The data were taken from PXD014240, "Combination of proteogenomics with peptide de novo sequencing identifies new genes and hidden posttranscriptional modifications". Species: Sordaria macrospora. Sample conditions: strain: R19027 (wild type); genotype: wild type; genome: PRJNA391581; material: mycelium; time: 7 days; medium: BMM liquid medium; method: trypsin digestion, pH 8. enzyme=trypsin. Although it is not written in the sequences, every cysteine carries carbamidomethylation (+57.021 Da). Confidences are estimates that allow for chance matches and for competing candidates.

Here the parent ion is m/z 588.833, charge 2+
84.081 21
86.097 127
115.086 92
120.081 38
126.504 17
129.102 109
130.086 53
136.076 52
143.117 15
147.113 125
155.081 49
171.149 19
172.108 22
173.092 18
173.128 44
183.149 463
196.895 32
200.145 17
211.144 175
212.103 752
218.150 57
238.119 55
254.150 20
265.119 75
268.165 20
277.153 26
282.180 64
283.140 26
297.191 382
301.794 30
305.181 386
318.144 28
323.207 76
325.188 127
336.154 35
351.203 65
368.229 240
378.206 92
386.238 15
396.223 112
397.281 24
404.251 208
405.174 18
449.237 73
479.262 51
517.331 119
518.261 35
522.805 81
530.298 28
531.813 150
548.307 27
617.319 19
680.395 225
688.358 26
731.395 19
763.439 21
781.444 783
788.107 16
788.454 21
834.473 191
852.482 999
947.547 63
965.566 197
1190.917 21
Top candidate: GGPLATYLVSAK [high, 99%]
Mods: none; Monoisotopic mass: 1175.6550 Da; Taxon: Sordaria macrospora
Fragment matches: 852.482 y8+; 781.444 y7+; 212.103 b3+; 183.149 PL-CO internal; 305.181 y3+; 297.191 a4+; 368.229 a5+; 680.395 y6+; 404.251 y4+; 965.566 y9+; 834.473 y8-H2O+; 211.144 PL internal; 531.813 y10++; 86.097 imm(L/I); 325.188 b4+; 147.113 y1+; 517.331 y5+; 396.223 b5+; 129.102 y1-H2O+; 522.805 y10-H2O++; 265.119 TY internal; 449.237 LATY internal; 282.180 PLA internal; 947.547 y9-H2O+; 218.150 y2+; 130.086 y1-NH3+; 136.076 imm(Y); 479.262 b6-H2O+; 155.081 GP internal; 336.154 ATY internal; 318.144 ATY-H2O internal; 277.153 YL internal; 84.081 imm(K-NH3); 763.439 y7-H2O+; 268.165 GPL internal; 173.092 AT internal; 386.238 y4-H2O+